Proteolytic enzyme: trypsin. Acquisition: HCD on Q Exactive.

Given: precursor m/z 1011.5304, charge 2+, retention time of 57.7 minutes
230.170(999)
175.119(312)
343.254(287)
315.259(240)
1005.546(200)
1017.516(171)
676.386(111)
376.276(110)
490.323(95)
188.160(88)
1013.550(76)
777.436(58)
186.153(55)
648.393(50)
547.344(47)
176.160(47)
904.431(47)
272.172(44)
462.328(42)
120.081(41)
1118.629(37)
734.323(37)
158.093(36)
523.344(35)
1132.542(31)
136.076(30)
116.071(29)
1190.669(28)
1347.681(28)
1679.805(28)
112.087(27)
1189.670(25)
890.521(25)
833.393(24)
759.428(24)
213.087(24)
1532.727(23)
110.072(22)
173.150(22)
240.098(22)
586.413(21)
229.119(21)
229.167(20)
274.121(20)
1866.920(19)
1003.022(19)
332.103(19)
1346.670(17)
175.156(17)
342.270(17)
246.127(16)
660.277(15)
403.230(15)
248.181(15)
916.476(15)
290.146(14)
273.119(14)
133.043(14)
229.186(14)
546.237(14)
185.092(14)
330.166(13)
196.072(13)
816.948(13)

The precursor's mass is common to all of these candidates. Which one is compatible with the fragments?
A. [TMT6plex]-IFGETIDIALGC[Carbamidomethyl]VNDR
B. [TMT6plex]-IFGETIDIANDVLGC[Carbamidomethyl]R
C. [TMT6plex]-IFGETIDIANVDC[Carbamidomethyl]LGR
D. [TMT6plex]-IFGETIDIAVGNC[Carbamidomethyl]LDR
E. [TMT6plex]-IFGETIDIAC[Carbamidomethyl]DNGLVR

(D)
b and y ion matches: 18 for A, 17 for B, 17 for C, 20 for D and 17 for E.

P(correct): 0.99
Explained peaks: y1 = 175.12; y2 = 290.15; y3 = 403.23; y6 = 734.32; y7 = 833.39; y8 = 904.43; y9 = 1017.52; y10 = 1132.54; y12 = 1346.67; y14 = 1532.73; y15 = 1679.81; b1 = 343.25; b2 = 490.32; b3 = 547.34; b4 = 676.39; b5 = 777.44; b6 = 890.52; b7 = 1005.55; b8 = 1118.63; b9 = 1189.67; y1-NH3 = 158.09; y2-NH3 = 273.12; y4-NH3 = 546.24; y5-NH3 = 660.28; b5-H2O = 759.43; a1 = 315.26; a2 = 462.33; a4 = 648.39; prec-NH3^2 = 1003.02; internal-ID = 229.12; internal-C[Carbamidomethyl]L-CO = 246.13; internal-C[Carbamidomethyl]L = 274.12; internal-TID = 330.17; internal-GNC[Carbamidomethyl] = 332.10; imm. R-NH3 = 112.09; imm. F = 120.08; imm. C(cam) = 133.04; intact tag = 230.17; b9+i = 1190.67; y12+i = 1347.68